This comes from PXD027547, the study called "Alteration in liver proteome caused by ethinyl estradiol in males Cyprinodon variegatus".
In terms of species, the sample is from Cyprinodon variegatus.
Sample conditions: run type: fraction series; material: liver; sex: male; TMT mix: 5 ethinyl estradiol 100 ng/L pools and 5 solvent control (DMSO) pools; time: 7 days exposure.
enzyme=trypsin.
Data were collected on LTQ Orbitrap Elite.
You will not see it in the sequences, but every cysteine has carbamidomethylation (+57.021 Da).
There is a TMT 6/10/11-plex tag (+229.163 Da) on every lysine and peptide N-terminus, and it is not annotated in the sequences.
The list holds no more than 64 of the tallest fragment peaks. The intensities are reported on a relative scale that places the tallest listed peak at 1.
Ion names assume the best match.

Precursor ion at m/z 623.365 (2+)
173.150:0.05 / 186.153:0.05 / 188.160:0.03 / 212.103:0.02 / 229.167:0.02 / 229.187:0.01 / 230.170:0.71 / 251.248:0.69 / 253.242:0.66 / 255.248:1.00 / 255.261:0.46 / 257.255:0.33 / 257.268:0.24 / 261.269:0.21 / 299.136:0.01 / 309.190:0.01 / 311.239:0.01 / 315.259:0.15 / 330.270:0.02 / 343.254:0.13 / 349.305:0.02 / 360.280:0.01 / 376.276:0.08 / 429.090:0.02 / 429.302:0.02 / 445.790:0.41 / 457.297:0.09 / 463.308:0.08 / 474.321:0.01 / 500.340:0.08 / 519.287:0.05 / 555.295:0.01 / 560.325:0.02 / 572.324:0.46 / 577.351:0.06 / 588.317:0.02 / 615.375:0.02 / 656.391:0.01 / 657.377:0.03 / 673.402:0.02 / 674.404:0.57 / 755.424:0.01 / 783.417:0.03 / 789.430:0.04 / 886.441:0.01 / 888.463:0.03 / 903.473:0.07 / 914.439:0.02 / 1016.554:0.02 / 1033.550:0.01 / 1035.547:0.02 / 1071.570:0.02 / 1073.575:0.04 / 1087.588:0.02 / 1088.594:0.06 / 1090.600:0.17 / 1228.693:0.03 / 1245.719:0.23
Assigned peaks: 376.276 -> y1 +K, 463.308 -> y2 +S, 577.351 -> y3 +N, 674.404 -> y4 +P, 789.430 -> y5 +D, 903.473 -> y6 +N, 343.254 -> b1 +I, 457.297 -> b2 +N, 572.324 -> b3 +D, 783.417 -> b5 +PN, 560.325 -> y3-NH3, 656.391 -> y4-H2O, 657.377 -> y4-NH3, 886.441 -> y6-NH3, 555.295 -> b3-NH3, 315.259 -> a1, 429.302 -> a2, 755.424 -> a5, 1245.719 -> p, 299.136 -> internal PNS, 230.170 -> whole tag
Ranking: {"INDPNSK": "high, 99%"}
Explained intensity: 36%
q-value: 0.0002
Protein: enoyl-CoA hydratase (A0A3Q2EJ81)
Species: Cyprinodon variegatus
Measured neutral mass: 1244.715 Da
Order taken from the database: none